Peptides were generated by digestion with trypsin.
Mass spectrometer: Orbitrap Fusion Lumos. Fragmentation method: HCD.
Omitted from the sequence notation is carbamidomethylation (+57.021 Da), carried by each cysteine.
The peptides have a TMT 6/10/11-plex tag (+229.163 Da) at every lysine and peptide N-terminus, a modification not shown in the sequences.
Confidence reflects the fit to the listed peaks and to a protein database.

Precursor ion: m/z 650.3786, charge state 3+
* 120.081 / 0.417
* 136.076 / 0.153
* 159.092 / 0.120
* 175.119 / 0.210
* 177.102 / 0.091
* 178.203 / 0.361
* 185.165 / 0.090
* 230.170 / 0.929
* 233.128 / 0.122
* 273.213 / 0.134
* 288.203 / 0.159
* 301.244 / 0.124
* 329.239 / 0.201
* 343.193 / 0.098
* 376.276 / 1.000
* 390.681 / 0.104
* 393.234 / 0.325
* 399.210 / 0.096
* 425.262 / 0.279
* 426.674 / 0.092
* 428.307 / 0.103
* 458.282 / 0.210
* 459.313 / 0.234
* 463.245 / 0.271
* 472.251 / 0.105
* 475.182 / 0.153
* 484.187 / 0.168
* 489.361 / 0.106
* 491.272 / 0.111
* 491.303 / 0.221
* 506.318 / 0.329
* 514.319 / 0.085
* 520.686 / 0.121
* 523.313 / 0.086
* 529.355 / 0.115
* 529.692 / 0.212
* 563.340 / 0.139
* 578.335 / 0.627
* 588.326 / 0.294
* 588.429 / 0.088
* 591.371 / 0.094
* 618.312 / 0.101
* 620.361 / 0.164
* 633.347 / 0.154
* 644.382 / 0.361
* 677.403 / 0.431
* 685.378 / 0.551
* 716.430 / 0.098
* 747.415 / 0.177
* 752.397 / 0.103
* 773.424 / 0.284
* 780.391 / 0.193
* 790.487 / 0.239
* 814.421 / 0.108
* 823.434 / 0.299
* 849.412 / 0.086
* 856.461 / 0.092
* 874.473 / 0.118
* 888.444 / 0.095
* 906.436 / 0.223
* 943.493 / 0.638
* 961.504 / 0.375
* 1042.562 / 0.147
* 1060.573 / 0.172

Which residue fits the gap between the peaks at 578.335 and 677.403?
A residue mass of 99.068, that of valine (V), matches the observed gap of 99.068.

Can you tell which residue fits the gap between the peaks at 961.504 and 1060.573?
That is a gap of 99.069, so it matches valine (V) (residue mass 99.068).

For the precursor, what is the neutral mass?
Neutral mass: 1948.114 Da; formula: (m/z − 1.00728) × 3.

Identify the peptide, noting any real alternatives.
#1 VVTDETSVVLVSDK (confidence 0.99)

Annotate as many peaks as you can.
y1 = 376.276, y2 = 491.303, y3 = 578.335, y4 = 677.403, y5 = 790.487, b1 = 329.239, b2 = 428.307, b3 = 529.355, b4 = 644.382, b5 = 773.424, b6 = 874.473, b7 = 961.504, b8 = 1060.573, b6-H2O = 856.461, b7-H2O = 943.493, b8-H2O = 1042.562, a1 = 301.244, whole tag = 230.170

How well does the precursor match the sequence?
Since the calculated m/z is 650.3784, the error works out to +0.3 ppm.

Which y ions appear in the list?
y1, y2, y3, y4 and y5.

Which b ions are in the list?
b1, b2, b3, b4, b5, b6, b7 and b8.